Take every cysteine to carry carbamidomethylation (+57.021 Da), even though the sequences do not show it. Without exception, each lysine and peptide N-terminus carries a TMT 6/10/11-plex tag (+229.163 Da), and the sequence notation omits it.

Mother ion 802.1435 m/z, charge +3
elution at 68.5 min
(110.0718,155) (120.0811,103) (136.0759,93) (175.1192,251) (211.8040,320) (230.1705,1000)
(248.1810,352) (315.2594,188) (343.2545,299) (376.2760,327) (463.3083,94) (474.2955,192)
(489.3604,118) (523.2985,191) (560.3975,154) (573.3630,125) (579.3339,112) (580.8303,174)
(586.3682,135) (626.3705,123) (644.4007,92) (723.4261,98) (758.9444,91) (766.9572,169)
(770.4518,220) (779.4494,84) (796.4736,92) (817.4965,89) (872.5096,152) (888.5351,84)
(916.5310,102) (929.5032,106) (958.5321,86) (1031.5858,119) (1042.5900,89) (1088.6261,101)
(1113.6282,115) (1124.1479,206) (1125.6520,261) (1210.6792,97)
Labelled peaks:
230.1705,tag ion
376.2760,y1+
343.2545,b1+
474.2955,b2+
315.2594,a1+
766.9572,y10++
560.3975,y3+
872.5096,b6+
573.3630,b3+
1031.5858,y15++
489.3604,y2+
916.5310,y13++
723.4261,b9++
644.4007,b4+
796.4736,precursor-NH3+++
758.9444,b10++
817.4965,y5+
958.5321,b14++
888.5351,y6+
Assignment: IMVAIDKSEAAQEALK
P(correct): 0.99
Modified residues: only the fixed ones | Calculated monoisotopic mass: 2403.4016 Da | Precursor mass error: +3.0 ppm | Intensity explained: 51% | Bonds covered: 11 of 15 | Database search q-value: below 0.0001 | Measured neutral mass: 2403.409 Da | Order not fixed by the main ion series: I5-D6, K7-E9, Q12-E13

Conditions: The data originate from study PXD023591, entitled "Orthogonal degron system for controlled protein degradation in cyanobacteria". Species sampled: Synechococcus elongatus PCC 7942 = FACHB-805. Acetone precipitation, TFE-assisted reduction/alkylation, trypsin/LysC digestion, C18 StageTip cleanup, TMT labelling and pooling; nanoLC C18 125-min gradient on Q Exactive HF-X, top-15 HCD DDA. Conditions of this sample: strain: PCC 7942; method: TMT labelling, nanoLC-MS/MS Q Exactive HF-X, HCD DDA; mixed conditions: uninduced, 2 h induced, 4 h induced degron system (3 replicates each). The protease used was trypsin.